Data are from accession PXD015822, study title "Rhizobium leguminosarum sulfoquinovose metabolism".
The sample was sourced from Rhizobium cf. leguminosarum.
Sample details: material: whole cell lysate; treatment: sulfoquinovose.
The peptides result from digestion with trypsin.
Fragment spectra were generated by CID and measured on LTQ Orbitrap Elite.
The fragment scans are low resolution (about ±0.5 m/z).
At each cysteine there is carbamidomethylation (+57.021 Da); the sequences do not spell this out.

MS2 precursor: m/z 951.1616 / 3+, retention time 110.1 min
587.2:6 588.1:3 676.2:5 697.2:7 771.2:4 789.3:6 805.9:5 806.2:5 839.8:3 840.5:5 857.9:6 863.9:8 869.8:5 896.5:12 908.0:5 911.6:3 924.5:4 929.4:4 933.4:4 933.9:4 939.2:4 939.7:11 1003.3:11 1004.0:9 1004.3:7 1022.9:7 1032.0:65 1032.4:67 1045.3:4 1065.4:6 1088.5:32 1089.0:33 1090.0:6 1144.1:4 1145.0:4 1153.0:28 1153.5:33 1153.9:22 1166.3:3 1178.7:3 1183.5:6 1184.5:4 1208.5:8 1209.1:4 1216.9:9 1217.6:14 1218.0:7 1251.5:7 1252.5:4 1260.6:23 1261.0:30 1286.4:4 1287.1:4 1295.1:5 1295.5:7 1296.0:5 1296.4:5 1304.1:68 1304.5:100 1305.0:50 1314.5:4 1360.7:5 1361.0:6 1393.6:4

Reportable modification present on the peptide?
None to report.

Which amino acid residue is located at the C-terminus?
Lysine [K].

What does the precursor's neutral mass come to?
Neutral mass = 3 × (m/z − 1.00728) = 2850.463 Da.

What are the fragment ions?
1178.7 = y10 | 1393.6 = y13 | 896.5 = y17++ | 1003.3 = y19++ | 1032.4 = y20++ | 1089.0 = y21++ | 1153.5 = y22++ | 1216.9 = y23++ | 1261.0 = y24++ | 1304.5 = y25++ | 1360.7 = y26++ | 676.2 = b6 | 863.9 = y25-H2O+++ | 1208.5 = y23-H2O++ or y23-NH3++

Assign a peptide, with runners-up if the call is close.
MLSSQEIGTLITALGTGIGKDEFNVEK (0.99)

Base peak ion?
Assignment for m/z 1304.5: y25++, i.e. the last 25 residues (SSQEIGTLITALGTGIGKDEFNVEK), charge 2+.